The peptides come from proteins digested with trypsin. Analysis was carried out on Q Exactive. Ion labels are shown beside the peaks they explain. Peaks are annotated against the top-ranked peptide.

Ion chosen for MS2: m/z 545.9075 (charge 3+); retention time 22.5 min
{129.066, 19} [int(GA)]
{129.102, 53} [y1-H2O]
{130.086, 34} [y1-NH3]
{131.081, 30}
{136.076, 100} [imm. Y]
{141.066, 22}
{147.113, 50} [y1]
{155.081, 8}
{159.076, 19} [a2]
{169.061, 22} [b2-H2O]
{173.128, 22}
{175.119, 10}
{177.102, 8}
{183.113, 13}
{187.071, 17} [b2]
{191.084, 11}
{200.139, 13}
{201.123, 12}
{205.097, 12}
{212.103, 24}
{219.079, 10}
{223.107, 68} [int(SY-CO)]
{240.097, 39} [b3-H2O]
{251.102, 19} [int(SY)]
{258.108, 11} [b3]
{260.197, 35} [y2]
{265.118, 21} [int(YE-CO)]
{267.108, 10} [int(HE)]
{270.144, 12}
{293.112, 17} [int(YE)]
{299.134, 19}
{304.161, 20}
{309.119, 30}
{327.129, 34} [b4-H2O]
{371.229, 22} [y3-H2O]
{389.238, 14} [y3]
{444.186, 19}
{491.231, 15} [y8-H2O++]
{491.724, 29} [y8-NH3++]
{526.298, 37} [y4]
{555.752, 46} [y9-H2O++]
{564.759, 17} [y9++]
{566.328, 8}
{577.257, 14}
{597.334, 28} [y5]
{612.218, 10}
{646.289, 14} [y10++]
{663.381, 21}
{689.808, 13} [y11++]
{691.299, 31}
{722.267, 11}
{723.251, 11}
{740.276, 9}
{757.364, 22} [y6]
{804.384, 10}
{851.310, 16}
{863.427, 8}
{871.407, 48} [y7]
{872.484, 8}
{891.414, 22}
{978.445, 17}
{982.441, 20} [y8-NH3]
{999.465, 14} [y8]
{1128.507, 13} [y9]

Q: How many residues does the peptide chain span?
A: It contains 14 residues.

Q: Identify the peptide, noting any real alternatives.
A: EGASYEQNC(cam)AHELK, very high

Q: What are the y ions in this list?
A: y1, y2, y3, y4, y5, y6, y7, y8, y9, y10 and y11.

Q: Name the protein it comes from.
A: NADH dehydrogenase [ubiquinone] 1 beta subcomplex subunit 10 (NDUFB10, A0A0F6MWZ7), residues 117 to 130.

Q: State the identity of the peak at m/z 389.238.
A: m/z 389.238 represents y3, namely the last 3 residues (ELK), charge 1+.

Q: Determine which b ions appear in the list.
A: b2 and b3.